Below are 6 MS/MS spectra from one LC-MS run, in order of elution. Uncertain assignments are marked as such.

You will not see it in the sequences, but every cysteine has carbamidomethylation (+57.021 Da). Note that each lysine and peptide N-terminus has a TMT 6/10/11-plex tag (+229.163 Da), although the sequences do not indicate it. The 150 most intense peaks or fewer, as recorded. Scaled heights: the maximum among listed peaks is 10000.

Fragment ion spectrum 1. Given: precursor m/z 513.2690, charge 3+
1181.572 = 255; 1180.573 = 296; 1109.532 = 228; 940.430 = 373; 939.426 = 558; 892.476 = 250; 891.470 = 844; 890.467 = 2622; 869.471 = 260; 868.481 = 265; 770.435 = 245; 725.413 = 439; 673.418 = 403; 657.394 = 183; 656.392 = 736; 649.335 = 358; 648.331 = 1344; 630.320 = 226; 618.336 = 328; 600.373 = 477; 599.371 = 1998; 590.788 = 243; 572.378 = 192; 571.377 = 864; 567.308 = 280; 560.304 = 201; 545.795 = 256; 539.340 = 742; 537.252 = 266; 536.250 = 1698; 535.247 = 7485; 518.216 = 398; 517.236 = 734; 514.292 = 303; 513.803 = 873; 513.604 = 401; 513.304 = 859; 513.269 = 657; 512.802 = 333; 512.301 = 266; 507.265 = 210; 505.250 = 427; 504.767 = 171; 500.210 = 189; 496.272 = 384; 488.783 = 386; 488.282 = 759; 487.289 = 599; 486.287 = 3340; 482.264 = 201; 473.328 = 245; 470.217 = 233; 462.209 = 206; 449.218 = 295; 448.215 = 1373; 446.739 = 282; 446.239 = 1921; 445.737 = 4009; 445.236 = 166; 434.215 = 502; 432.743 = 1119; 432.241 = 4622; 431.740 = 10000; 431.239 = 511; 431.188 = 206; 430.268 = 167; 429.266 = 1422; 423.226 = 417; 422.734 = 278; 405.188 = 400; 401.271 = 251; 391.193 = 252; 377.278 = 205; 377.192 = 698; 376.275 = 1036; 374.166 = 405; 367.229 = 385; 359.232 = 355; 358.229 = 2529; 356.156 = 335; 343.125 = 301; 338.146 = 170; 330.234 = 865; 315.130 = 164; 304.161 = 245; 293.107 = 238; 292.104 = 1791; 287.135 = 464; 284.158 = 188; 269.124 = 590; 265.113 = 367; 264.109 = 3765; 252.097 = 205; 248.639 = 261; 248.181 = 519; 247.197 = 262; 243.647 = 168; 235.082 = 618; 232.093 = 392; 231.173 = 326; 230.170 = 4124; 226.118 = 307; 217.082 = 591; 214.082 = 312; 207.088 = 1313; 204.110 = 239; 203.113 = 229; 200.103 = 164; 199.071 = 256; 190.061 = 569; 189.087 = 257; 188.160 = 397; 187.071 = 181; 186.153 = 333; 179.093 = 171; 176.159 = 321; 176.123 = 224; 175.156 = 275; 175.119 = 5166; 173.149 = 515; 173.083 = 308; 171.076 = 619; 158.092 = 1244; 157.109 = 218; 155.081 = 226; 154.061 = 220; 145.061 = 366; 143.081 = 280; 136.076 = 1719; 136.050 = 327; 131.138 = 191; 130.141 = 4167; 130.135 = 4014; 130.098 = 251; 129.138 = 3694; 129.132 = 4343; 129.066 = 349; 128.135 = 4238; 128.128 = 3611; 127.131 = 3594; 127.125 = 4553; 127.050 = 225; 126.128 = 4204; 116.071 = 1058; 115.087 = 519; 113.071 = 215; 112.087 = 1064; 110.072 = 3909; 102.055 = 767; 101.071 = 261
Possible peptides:
* QAGLGN[Ammonia-loss]HLSGSER	60%
Observed mass: 1536.785 Da
Marked peaks:
  101.071 imm Q
  102.055 imm E
  110.072 imm H
  112.087 imm R-NH3
  126.128 reporter
  127.050 int SG-H2O
  127.125 reporter
  127.131 reporter
  128.128 reporter
  128.135 reporter
  129.066 int AG
  129.132 reporter
  129.138 reporter
  130.135 reporter
  130.141 reporter
  131.138 reporter
  145.061 int SG
  157.109 y1-H2O
  158.092 y1-NH3
  175.119 y1
  176.123 y1+i
  189.087 int SE-CO
  199.071 int SE-H2O
  207.088 int N[Ammonia-loss]H-CO
  214.082 int SGS-H2O
  217.082 int SE
  230.170 intact tag
  231.173 intact tag+i
  232.093 int SGS
  235.082 int N[Ammonia-loss]H
  287.135 y2-NH3
  292.104 int GN[Ammonia-loss]H
  293.107 int GN[Ammonia-loss]H+i
  304.161 y2
  330.234 a1
  358.229 b1
  359.232 b1+i
  374.166 y3-NH3
  391.193 y3
  401.271 a2
  405.188 int LGN[Ammonia-loss]H
  429.266 b2
  430.268 b2+i
  431.188 y4-NH3
  445.737 b7^2
  446.239 b7^2+i
  446.739 b7^2+2i
  448.215 y4
  449.218 y4+i
  470.217 y9^2
  486.287 b3
  487.289 b3+i
  507.265 p-H2O^3
  513.269 p^3
  513.604 p^3+i
  517.236 y5-H2O
  518.216 y5-NH3
  535.247 y5
  536.250 y5+i
  537.252 y5+2i
  545.795 b9^2
  571.377 a4
  572.378 a4+i
  590.788 y12^2
  599.371 b4
  600.373 b4+i
  630.320 y6-H2O
  648.331 y6
  649.335 y6+i
  656.392 b5
  657.394 b5+i
  890.467 b7
  891.470 b7+i
  892.476 b7+2i
  939.426 y9
  940.430 y9+i
  1109.532 y11
  1180.573 y12
  1181.572 y12+i

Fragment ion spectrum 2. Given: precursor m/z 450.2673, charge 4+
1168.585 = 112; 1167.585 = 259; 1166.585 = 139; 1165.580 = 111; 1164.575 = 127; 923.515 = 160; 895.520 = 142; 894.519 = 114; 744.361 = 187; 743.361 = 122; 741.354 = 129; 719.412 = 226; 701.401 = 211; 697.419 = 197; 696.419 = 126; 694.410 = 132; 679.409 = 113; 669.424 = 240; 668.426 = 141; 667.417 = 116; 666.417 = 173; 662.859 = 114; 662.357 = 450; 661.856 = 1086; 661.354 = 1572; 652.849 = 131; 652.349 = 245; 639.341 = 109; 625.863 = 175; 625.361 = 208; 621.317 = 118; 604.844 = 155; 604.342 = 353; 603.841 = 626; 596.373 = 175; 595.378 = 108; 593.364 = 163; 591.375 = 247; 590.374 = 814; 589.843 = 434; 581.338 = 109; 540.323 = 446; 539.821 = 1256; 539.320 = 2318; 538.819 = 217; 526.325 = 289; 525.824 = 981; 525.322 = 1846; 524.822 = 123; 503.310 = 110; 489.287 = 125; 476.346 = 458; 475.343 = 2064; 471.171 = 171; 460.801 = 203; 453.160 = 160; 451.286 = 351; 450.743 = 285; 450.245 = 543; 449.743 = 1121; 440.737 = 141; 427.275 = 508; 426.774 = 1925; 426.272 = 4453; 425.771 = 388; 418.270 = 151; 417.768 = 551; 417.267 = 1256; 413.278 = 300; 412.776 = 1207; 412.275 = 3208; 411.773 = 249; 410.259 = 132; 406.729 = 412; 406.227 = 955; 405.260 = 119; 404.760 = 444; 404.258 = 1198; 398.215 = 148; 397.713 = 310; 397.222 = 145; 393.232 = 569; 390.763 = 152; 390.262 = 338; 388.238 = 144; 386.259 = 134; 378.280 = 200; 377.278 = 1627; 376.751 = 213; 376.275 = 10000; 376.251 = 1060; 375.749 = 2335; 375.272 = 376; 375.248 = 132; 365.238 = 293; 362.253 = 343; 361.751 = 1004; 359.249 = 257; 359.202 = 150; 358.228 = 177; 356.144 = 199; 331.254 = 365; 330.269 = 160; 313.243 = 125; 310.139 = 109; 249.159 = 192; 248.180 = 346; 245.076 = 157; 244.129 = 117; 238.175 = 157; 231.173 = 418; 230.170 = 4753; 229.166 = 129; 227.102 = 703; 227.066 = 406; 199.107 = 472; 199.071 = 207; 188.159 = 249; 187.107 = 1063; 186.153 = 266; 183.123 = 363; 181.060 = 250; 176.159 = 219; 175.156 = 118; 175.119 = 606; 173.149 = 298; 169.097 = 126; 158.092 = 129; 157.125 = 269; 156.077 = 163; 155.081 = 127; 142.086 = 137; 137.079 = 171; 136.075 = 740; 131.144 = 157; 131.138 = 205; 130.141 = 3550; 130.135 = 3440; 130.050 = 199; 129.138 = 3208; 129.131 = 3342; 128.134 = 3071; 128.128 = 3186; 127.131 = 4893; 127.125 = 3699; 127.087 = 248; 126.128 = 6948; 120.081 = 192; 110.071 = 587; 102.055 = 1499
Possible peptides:
* YKTPEEDVK via the M+2 peak	99%
Backbone bonds with an ion: 7 of 8; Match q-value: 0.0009; Observed mass: 1797.040 Da (M+2 peak); Order taken from the database: P4-E5
Marked peaks:
  102.055 imm E
  126.128 reporter
  127.125 reporter
  127.131 reporter
  128.128 reporter
  128.134 reporter
  129.131 reporter
  129.138 reporter
  130.135 reporter
  130.141 reporter
  131.138 reporter
  131.144 reporter
  136.075 imm Y
  137.079 imm Y+i
  199.107 int TP
  227.066 int ED-H2O
  227.102 int PE
  230.170 intact tag
  231.173 intact tag+i
  238.175 y2^2
  245.076 int ED
  356.144 int PEE
  359.249 y1-NH3
  365.238 a1
  375.749 b2^2
  376.251 b2^2+i
  376.275 y1
  376.751 b2^2+2i
  377.278 y1+i
  378.280 y1+2i
  393.232 b1
  417.267 b3-H2O^2
  417.768 b3-H2O^2+i
  418.270 b3-H2O^2+2i
  426.272 b3^2
  426.774 b3^2+i
  427.275 b3^2+2i
  471.171 int PEED
  475.343 y2
  476.346 y2+i
  539.320 b5^2
  539.821 b5^2+i
  540.323 b5^2+2i
  590.374 y3
  591.375 y3+i
  603.841 b6^2
  604.342 b6^2+i
  604.844 b6^2+2i
  652.349 b7-H2O^2
  652.849 b7-H2O^2+i
  661.354 b7^2
  661.856 b7^2+i
  662.357 b7^2+2i
  662.859 b7^2+3i
  701.401 y4-H2O
  719.412 y4

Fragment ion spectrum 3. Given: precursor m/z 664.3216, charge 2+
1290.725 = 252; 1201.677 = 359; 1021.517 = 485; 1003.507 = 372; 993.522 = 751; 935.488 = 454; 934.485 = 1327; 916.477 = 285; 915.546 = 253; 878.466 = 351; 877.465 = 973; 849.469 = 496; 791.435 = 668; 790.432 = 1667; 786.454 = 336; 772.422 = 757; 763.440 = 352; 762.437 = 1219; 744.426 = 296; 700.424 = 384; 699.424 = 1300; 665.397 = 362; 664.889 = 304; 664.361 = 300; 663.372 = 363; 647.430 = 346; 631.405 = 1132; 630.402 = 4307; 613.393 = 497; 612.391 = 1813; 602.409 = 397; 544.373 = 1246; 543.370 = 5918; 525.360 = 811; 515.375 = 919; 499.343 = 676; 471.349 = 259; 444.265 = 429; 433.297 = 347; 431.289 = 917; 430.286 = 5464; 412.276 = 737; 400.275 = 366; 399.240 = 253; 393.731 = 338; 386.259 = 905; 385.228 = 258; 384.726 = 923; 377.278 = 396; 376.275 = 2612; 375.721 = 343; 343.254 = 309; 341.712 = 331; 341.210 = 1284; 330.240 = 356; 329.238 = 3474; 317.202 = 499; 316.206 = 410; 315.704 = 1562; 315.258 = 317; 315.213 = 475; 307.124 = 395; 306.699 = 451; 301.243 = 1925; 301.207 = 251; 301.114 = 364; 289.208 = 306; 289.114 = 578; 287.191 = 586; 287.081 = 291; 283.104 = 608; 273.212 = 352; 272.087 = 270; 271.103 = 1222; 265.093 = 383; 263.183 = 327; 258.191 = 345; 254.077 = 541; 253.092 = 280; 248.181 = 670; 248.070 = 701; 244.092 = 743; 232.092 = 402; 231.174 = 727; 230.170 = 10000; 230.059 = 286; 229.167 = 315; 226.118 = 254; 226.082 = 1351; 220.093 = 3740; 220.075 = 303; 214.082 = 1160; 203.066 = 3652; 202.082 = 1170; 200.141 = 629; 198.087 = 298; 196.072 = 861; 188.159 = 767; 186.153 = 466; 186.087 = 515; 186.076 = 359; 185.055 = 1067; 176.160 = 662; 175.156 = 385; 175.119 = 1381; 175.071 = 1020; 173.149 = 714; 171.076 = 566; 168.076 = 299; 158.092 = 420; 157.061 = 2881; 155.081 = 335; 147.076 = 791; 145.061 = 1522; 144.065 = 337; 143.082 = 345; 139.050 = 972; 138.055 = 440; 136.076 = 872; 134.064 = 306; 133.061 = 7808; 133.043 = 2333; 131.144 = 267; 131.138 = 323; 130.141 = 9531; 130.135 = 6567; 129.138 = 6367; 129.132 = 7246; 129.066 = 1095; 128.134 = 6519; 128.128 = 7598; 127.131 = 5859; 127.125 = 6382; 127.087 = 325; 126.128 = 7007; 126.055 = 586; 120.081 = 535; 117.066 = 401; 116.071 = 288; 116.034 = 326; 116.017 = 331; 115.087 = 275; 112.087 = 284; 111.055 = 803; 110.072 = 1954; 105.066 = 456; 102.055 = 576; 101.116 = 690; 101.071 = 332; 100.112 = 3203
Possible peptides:
* VTISCSGSSSN	99%
Backbone bonds with an ion: 10 of 10; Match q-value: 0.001; Observed mass: 1326.629 Da; Order taken from the database: none
Marked peaks:
  116.034 y1-NH3
  117.066 int SG-CO
  126.128 reporter
  127.125 reporter
  127.131 reporter
  128.128 reporter
  128.134 reporter
  129.132 reporter
  129.138 reporter
  130.135 reporter
  130.141 reporter
  131.138 reporter
  131.144 reporter
  133.043 imm C(cam)
  133.061 y1
  134.064 y1+i
  145.061 int SG
  147.076 int SS-CO
  157.061 int SS-H2O
  175.071 int SS
  202.082 y2-H2O
  203.066 y2-NH3
  214.082 int SGS-H2O
  220.075 int SC-CO
  220.093 y2
  230.059 int SC-H2O
  230.170 intact tag
  231.174 intact tag+i
  232.092 int SGS
  248.070 int SC
  289.114 y3-H2O
  301.243 a1
  307.124 y3
  329.238 b1
  330.240 b1+i
  412.276 b2-H2O
  430.286 b2
  431.289 b2+i
  515.375 a3
  525.360 b3-H2O
  543.370 b3
  544.373 b3+i
  602.409 a4
  612.391 b4-H2O
  613.393 b4-H2O+i
  630.402 b4
  631.405 b4+i
  762.437 a5
  763.440 a5+i
  772.422 b5-H2O
  790.432 b5
  791.435 b5+i
  849.469 a6
  877.465 b6
  878.466 b6+i
  916.477 b7-H2O
  934.485 b7
  935.488 b7+i
  993.522 a8
  1003.507 b8-H2O
  1021.517 b8

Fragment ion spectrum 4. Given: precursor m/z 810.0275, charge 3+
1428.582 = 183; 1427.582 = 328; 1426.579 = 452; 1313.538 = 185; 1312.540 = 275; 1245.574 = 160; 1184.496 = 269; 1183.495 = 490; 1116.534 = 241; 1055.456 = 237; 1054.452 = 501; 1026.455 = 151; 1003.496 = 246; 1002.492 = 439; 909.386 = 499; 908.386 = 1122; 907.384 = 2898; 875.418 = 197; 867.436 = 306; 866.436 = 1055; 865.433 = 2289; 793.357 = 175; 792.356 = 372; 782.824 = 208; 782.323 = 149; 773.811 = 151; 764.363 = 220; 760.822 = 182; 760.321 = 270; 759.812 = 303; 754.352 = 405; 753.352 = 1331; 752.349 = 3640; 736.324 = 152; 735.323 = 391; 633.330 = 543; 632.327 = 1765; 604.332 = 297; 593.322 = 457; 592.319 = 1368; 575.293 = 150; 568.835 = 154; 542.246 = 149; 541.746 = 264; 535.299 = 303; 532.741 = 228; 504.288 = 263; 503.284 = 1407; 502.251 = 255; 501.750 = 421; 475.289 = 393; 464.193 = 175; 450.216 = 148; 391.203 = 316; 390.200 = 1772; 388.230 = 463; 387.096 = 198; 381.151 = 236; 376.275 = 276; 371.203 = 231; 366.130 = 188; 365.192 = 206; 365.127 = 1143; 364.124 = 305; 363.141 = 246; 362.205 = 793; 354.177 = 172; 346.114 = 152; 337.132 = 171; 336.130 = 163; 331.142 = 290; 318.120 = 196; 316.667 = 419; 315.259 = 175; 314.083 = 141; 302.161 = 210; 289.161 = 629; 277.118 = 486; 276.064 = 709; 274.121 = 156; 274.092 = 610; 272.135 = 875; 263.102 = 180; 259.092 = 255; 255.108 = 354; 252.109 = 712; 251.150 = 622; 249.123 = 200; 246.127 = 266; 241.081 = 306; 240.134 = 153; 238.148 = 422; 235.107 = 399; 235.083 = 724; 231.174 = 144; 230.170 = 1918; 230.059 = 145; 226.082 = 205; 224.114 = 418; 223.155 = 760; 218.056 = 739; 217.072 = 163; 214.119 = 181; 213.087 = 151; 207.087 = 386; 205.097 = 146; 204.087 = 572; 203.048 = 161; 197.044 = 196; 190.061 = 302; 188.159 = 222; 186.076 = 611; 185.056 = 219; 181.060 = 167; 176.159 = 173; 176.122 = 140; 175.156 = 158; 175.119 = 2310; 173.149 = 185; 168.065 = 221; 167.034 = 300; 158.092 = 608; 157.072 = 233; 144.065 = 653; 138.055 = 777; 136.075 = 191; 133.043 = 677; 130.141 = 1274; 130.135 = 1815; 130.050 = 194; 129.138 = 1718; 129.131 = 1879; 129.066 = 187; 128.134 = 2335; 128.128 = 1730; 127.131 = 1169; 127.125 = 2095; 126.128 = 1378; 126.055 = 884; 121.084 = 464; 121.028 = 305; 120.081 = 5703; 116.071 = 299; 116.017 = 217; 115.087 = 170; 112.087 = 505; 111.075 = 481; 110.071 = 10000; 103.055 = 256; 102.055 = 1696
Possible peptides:
* CIECDFEENHLCGFVNR	99%
Backbone bonds with an ion: 16 of 16; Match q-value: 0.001; Observed mass: 2427.061 Da; Order taken from the database: none
Marked peaks:
  102.055 imm E
  110.071 imm H
  111.075 imm H+i
  112.087 imm R-NH3
  120.081 imm F
  121.084 imm F+i
  126.128 reporter
  127.125 reporter
  127.131 reporter
  128.128 reporter
  128.134 reporter
  129.131 reporter
  129.138 reporter
  130.135 reporter
  130.141 reporter
  133.043 imm C(cam)
  158.092 y1-NH3
  175.119 y1
  176.122 y1+i
  205.097 int GF
  214.119 int VN
  223.155 int HL-CO
  224.114 int NH-CO
  230.170 intact tag
  231.174 intact tag+i
  235.107 int DF-CO
  241.081 int EE-H2O
  246.127 int LC-CO
  249.123 int FE-CO
  251.150 int HL
  252.109 int NH
  259.092 int EE
  263.102 int DF
  272.135 y2-NH3
  274.121 int LC
  276.064 int CD
  277.118 int FE
  289.161 y2
  331.142 int LCG
  362.205 a1
  363.141 int ENH-H2O
  365.127 int CGF
  365.192 int NHL
  366.130 int CGF+i
  371.203 y3-NH3
  381.151 int ENH
  388.230 y3
  390.200 b1
  391.203 b1+i
  464.193 int CGFV
  475.289 a2
  501.750 y8^2
  502.251 y8^2+i
  503.284 b2
  504.288 b2+i
  535.299 y4
  575.293 y5-NH3
  592.319 y5
  593.322 y5+i
  604.332 a3
  632.327 b3
  633.330 b3+i
  735.323 y6-NH3
  736.324 y6-NH3+i
  752.349 y6
  753.352 y6+i
  754.352 y6+2i
  764.363 a4
  773.811 b10-NH3^2
  782.323 b10^2
  782.824 b10^2+i
  792.356 b4
  793.357 b4+i
  865.433 y7
  866.436 y7+i
  867.436 y7+2i
  907.384 b5
  908.386 b5+i
  909.386 b5+2i
  1002.492 y8
  1003.496 y8+i
  1026.455 a6
  1054.452 b6
  1055.456 b6+i
  1116.534 y9
  1183.495 b7
  1184.496 b7+i
  1245.574 y10
  1312.540 b8
  1313.538 b8+i
  1426.579 b9
  1427.582 b9+i
  1428.582 b9+2i

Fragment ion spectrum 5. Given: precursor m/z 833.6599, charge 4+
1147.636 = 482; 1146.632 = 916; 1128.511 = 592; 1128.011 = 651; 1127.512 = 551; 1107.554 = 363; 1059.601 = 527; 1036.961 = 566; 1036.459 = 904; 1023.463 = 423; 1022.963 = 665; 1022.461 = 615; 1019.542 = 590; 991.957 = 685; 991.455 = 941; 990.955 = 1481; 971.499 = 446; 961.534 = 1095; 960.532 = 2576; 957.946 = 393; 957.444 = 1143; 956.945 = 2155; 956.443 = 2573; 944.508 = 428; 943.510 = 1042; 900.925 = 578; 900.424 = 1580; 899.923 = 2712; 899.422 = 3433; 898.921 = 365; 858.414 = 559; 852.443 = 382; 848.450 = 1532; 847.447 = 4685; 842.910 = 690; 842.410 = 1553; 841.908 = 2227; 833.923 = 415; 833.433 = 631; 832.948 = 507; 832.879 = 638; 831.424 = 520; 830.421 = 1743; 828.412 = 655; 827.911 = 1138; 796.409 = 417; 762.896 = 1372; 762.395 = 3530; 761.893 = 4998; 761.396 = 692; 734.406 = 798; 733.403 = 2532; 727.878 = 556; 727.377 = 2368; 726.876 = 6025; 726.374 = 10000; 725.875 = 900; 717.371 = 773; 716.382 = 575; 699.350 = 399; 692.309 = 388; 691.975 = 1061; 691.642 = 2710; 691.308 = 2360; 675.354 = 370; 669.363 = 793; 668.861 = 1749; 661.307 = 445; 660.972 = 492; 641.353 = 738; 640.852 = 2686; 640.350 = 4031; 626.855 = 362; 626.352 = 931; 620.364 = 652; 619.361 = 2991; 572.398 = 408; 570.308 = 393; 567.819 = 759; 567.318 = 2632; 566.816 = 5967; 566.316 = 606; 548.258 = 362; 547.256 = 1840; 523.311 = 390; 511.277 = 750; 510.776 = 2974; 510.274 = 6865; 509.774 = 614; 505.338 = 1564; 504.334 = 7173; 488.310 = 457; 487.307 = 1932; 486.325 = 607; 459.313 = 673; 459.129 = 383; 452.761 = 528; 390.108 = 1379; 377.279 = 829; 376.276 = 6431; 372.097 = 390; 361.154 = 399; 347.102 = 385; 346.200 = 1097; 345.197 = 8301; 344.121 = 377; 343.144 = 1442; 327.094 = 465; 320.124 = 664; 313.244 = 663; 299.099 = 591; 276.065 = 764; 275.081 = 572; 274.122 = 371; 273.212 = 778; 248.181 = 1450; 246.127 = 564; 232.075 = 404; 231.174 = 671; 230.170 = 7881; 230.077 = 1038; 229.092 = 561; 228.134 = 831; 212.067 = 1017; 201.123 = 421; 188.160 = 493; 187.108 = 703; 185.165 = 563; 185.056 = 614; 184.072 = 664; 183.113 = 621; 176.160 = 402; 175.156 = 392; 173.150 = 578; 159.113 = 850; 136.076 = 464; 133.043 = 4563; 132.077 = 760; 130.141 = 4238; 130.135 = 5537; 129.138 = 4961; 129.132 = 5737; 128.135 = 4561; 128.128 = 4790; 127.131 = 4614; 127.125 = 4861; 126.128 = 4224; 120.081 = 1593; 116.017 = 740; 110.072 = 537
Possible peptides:
* N[Deamidated]SDKDIFGDACDNCLSVLNNDQK via the M+1 peak	90%
Backbone bonds with an ion: 21 of 22; Observed mass: 3330.610 Da (M+1 peak); Order taken from the database: S2-D3
Marked peaks:
  120.081 imm F
  126.128 reporter
  127.125 reporter
  127.131 reporter
  128.128 reporter
  128.135 reporter
  129.132 reporter
  129.138 reporter
  130.135 reporter
  130.141 reporter
  133.043 imm C(cam)
  159.113 int SV-CO
  183.113 int LS-H2O
  187.108 int SV
  201.123 int LS
  228.134 int LN
  229.092 int NN
  230.077 int DN
  230.170 intact tag
  231.174 intact tag+i
  232.075 int AC
  246.127 int CL-CO
  274.122 int CL
  275.081 int NC
  276.065 int CD
  320.124 int FGD
  343.144 int CLS-H2O
  344.121 int NND
  345.197 b1
  346.200 b1+i
  347.102 int DAC
  361.154 int CLS
  376.276 y1
  377.279 y1+i
  390.108 int CDN
  452.761 b4^2
  486.325 y2-H2O
  487.307 y2-NH3
  488.310 y2-NH3+i
  504.334 y2
  505.338 y2+i
  510.274 b5^2
  510.776 b5^2+i
  511.277 b5^2+2i
  547.256 b3
  548.258 b3+i
  566.816 b6^2
  567.318 b6^2+i
  567.819 b6^2+2i
  619.361 y3
  620.364 y3+i
  640.350 b7^2
  640.852 b7^2+i
  641.353 b7^2+2i
  668.861 b8^2
  669.363 b8^2+i
  675.354 int SDKD
  716.382 y4-NH3
  717.371 b9-H2O^2
  726.374 b9^2
  726.876 b9^2+i
  727.377 b9^2+2i
  727.878 b9^2+3i
  733.403 y4
  734.406 y4+i
  761.893 b10^2
  762.395 b10^2+i
  762.896 b10^2+2i
  830.421 y5-NH3
  831.424 y5-NH3+i
  841.908 b11^2
  842.410 b11^2+i
  842.910 b11^2+2i
  847.447 y5
  848.450 y5+i
  899.422 b12^2
  899.923 b12^2+i
  900.424 b12^2+2i
  900.925 b12^2+3i
  943.510 y6-NH3
  944.508 y6-NH3+i
  956.443 b13^2
  956.945 b13^2+i
  957.444 b13^2+2i
  957.946 b13^2+3i
  960.532 y6
  961.534 y6+i
  1019.542 b5
  1036.459 b14^2
  1036.961 b14^2+i
  1059.601 y7
  1127.512 b16-H2O^2
  1128.011 b16-H2O^2+i
  1128.511 b16-H2O^2+2i
  1146.632 y8
  1147.636 y8+i

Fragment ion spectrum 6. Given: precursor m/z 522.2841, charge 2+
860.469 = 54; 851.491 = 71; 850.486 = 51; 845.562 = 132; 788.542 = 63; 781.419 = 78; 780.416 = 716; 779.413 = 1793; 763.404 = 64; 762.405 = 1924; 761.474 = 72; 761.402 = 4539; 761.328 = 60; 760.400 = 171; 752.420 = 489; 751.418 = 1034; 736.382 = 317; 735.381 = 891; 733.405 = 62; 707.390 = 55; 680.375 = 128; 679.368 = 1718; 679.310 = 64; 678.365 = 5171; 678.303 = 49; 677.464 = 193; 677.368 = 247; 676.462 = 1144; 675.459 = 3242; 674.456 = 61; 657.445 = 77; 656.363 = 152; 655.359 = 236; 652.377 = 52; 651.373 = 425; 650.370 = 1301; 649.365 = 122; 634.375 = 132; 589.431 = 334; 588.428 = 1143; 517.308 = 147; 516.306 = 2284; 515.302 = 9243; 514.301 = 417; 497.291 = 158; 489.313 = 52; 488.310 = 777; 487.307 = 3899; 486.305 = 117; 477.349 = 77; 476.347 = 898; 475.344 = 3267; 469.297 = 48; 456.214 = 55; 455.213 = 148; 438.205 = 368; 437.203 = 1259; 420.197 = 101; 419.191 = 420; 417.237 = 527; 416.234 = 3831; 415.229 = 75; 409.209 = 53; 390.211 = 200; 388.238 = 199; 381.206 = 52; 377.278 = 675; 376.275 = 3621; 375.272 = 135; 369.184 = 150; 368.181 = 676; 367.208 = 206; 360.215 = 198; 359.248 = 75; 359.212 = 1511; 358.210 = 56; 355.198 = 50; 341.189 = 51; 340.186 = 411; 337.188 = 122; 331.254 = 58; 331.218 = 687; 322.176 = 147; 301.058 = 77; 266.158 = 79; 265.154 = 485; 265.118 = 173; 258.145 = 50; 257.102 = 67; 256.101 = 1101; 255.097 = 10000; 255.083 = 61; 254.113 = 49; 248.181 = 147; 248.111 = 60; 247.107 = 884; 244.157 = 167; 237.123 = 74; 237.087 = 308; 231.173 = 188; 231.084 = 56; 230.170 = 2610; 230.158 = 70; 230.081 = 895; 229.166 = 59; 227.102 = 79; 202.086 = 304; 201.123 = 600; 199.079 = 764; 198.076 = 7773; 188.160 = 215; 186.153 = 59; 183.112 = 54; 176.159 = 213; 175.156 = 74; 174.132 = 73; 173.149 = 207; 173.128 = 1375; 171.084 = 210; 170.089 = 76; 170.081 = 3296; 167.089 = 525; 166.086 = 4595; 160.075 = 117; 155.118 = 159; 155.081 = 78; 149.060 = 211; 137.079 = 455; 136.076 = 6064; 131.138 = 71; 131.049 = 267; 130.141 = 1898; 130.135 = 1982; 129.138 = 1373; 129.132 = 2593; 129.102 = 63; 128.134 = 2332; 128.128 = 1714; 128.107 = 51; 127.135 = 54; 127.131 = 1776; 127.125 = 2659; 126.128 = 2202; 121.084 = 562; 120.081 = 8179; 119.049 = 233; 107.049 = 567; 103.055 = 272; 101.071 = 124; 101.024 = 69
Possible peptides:
* EGVYTVF	99%
Backbone bonds with an ion: 6 of 6; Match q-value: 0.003; Observed mass: 1042.554 Da; Order taken from the database: none
Marked peaks:
  120.081 imm F
  121.084 imm F+i
  126.128 reporter
  127.125 reporter
  127.131 reporter
  127.135 reporter
  128.128 reporter
  128.134 reporter
  129.132 reporter
  129.138 reporter
  130.135 reporter
  130.141 reporter
  131.138 reporter
  136.076 imm Y
  137.079 imm Y+i
  166.086 y1
  167.089 y1+i
  173.128 int TV-CO
  174.132 int TV-CO+i
  183.112 int TV-H2O
  201.123 int TV
  230.170 intact tag
  231.173 intact tag+i
  237.123 int YT-CO
  247.107 int YT-H2O
  248.111 int YT-H2O+i
  265.118 int YT
  265.154 y2
  266.158 y2+i
  331.218 a1
  359.212 b1
  360.215 b1+i
  388.238 a2
  416.234 b2
  417.237 b2+i
  487.307 a3
  488.310 a3+i
  489.313 a3+2i
  497.291 b3-H2O
  515.302 b3
  516.306 b3+i
  517.308 b3+2i
  650.370 a4
  651.373 a4+i
  652.377 a4+2i
  678.365 b4
  679.368 b4+i
  680.375 b4+2i
  751.418 a5
  752.420 a5+i
  761.402 b5-H2O
  762.405 b5-H2O+i
  763.404 b5-H2O+2i
  779.413 b5
  780.416 b5+i
  781.419 b5+2i
  860.469 b6-H2O

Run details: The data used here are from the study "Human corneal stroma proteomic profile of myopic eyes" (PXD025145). Sample: Homo sapiens. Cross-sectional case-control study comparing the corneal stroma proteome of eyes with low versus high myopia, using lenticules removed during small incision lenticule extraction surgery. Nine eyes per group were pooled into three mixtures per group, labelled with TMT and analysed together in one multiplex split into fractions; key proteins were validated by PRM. Conditions of this sample: run type: fraction series; material: corneal stroma tissue (surgical lenticule); clinical group: myopia; tmt channels: low myopia (3 pools) and high myopia (3 pools); fraction: fraction 5. The proteins were cleaved with trypsin. The spectra come from Q Exactive, and fragmentation was by HCD.